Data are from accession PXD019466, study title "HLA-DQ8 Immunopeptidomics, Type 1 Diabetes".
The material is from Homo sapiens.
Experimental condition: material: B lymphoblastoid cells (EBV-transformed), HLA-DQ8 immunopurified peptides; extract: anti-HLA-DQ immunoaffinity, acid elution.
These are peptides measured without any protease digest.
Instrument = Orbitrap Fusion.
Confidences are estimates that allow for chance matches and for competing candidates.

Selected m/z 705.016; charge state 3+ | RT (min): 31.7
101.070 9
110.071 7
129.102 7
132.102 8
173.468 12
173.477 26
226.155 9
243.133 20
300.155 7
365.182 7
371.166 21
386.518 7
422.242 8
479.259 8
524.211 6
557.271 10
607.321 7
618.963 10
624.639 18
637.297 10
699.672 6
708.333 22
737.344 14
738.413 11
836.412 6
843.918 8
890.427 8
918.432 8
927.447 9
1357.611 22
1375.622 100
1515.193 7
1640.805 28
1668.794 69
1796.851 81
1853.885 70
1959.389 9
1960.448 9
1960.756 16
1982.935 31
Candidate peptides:
  SPSHDLAKEEGSHPPVQGQL - fairly confident, 90%
Formula: C90H141N27O32 | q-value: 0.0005 | From protein: L-amino-acid oxidase (IL4I1, Q96RQ9) | Position in protein: 536-555 | Observed mass: 2112.026 Da
Ions assigned: 101.070 = imm Q | 110.071 = imm H | 132.102 = y1 | 243.133 = y2-17 | 300.155 = y3-17 | 422.242 = internal PPVQ | 479.259 = internal PPVQG | 524.211 = b5 | 607.321 = internal PPVQGQ | 637.297 = b6 | 708.333 = b7 | 738.413 = y7 | 836.412 = b8 | 843.918 = y16-18^2 | 890.427 = b17-17^2 | 918.432 = b18-18^2 | 927.447 = b18^2 | 1357.611 = b13-18 | 1375.622 = b13 | 1640.805 = a16 | 1668.794 = b16 | 1796.851 = b17 | 1853.885 = b18